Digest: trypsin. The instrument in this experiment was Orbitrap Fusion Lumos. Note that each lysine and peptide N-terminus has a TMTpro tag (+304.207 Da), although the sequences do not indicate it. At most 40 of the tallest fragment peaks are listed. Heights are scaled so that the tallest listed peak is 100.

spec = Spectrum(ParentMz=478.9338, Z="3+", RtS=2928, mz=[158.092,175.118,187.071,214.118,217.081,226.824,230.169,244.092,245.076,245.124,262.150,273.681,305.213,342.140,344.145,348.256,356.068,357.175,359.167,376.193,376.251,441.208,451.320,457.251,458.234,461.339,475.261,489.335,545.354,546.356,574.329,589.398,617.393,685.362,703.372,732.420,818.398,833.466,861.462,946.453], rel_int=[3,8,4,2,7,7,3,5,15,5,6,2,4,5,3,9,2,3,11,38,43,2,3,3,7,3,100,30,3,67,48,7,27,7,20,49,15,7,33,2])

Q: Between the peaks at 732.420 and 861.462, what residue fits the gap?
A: gap=129.042; residue=glutamate (E); residue mass=129.043

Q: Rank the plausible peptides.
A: ALGADEVVNSR
Certainty: 99%

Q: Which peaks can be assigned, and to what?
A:
- 475.261: y4
- 546.356: b3
- 732.420: b5
- 574.329: y5
- 376.251: b1
- 376.193: y3
- 861.462: b6
- 489.335: b2
- 617.393: b4
- 703.372: y6
- 245.076: int DE
- 818.398: y7
- 359.167: y3-NH3
- 348.256: a1
- 175.118: y1
- 685.362: y6-H2O
- 589.398: a4
- 833.466: a6
- 217.081: int DE-CO
- 458.234: y4-NH3
- 262.150: y2
- 245.124: y2-NH3
- 244.092: int GAD
- 305.213: intact tag
- 187.071: int AD
- 457.251: y4-H2O
- 461.339: a2
- 158.092: y1-NH3
- 357.175: int LGAD
- 344.145: int DEV
- 946.453: y9
- 214.118: int VN

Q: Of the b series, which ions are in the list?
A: b1, b2, b3, b4, b5 and b6.